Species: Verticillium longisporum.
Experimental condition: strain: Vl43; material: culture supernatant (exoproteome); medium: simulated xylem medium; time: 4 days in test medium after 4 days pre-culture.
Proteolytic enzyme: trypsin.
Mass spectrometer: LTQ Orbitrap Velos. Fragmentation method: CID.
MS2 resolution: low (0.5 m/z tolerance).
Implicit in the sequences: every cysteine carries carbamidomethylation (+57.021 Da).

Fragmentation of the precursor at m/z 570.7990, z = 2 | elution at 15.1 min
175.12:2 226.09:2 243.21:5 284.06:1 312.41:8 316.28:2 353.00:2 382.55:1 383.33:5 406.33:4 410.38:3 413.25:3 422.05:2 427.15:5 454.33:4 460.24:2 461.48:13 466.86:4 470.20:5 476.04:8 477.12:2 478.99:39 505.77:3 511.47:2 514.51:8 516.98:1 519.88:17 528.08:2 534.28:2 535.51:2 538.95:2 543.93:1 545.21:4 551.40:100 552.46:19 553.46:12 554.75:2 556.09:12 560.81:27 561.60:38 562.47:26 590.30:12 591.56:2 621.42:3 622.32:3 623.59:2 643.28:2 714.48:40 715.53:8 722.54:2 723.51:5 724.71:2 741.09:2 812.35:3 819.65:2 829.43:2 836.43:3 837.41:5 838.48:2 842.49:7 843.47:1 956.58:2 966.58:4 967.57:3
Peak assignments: 175.12 = y1+; 383.33 = y3+; 410.38 = b4-NH3+; 454.33 = y4+; 478.99 = y8++; 514.51 = y9++; 551.40 = y5+; 552.46 = y5+ isotope; 561.60 = parent-H2O++; 590.30 = b5+; 714.48 = y6+; 715.53 = y6+ isotope; 829.43 = b8+; 842.49 = y7+; 843.47 = y7+ isotope; 956.58 = y8+; 966.58 = b9+; 967.57 = b9+ isotope
Best hit: LANQYPAAHR
Confidence: 99%
Molecular formula: C50H77N17O14
Precursor error: -0.1 ppm
Intensity explained: 57%
Stretches of unproven order: none